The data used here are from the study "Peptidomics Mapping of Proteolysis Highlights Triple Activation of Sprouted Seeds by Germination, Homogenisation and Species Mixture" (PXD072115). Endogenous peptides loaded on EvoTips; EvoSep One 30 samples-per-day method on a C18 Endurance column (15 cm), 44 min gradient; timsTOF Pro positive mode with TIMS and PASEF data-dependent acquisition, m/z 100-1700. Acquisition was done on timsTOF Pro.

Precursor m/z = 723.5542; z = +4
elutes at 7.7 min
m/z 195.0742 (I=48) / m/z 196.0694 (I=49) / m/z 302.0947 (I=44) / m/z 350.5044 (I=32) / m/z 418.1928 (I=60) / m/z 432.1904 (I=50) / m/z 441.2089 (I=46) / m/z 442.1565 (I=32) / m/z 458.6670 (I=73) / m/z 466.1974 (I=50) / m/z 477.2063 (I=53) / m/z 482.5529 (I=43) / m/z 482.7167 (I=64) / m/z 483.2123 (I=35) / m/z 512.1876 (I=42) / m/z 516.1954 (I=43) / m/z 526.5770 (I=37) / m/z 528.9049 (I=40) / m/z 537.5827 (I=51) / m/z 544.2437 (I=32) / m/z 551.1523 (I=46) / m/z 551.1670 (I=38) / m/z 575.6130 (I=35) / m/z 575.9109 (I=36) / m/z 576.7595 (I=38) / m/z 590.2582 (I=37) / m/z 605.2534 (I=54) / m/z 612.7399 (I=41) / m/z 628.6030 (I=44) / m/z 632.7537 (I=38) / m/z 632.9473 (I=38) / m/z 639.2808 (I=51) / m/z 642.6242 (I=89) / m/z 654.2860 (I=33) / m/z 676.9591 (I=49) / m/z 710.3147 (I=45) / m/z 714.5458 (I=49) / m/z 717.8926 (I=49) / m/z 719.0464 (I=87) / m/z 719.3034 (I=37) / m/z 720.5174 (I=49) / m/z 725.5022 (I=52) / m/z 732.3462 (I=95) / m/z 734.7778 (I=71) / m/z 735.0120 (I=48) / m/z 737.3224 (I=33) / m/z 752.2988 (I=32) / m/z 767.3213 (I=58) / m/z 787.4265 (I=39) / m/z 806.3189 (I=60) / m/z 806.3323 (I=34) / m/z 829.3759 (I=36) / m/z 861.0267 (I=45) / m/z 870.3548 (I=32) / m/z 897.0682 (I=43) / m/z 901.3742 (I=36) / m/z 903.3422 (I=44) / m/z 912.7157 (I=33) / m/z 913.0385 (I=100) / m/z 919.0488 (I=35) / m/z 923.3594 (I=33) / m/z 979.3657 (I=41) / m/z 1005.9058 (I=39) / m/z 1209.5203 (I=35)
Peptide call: HGDNSKSHTTSYGTHTGSGGGTGDDYGTH
Probability correct: 90%
PTMs: none
Matched intensity: 22%
Backbone bonds with an ion: 10 of 28
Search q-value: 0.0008
From protein: Dehydrin DHN3 (DHN, A0A1S2Z0P8)
Organism: Cicer arietinum
Neutral mass: 2890.188 Da
Peptide ends: one end was not made by the enzyme
Residues the ladder does not order: H1-K6, S7-H8, T10-S11, Y12-T14, H15-G17, S18-G19, G20-D24, Y26-T28
Matched peaks: b8(2+) = 432.1904 | y4 = 477.2063 | b9(2+) = 482.7167 | b11(2+) = 576.7595 | b17(3+) = 590.2582 | b6 = 639.2808 | precursor-H2O(4+) = 719.0464 | precursor-NH3(4+) = 719.3034 | b14(2+) = 737.3224 | b24(3+) = 767.3213 | y18(2+) = 870.3548 | b28(3+) = 912.7157 | y10 = 979.3657 | y21-H2O(2+) = 1005.9058